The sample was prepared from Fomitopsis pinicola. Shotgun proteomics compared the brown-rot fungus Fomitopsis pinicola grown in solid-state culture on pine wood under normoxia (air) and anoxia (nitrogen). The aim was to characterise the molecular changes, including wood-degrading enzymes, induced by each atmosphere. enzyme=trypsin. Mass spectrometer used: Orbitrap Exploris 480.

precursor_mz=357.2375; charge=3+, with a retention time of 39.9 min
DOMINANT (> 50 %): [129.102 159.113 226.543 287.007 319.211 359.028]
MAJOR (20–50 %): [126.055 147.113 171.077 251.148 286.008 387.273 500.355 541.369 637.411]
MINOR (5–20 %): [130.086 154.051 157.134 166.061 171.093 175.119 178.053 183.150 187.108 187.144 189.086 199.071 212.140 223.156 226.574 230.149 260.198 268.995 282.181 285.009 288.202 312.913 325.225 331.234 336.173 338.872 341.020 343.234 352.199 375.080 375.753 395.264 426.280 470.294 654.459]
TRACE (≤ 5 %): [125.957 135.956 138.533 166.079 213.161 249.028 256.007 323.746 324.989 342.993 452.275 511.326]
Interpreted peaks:
y1-H2O 129.102
y1-NH3 130.086
y1 147.113
a2 159.113
b2 187.108
y2 260.198
y3 331.234
b5-H2O 511.326
y5 541.369
y6 654.459
Candidate sequences:
1. SVTKLPIALK - 0.99
Calculated mass: 1068.6907 Da
Error: -0.0 ppm
Bonds covered: 6 of 9
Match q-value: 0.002
Measured neutral mass: 1068.691 Da
Order not shown by the fragments: S1-V2, T3-K4, P6-I7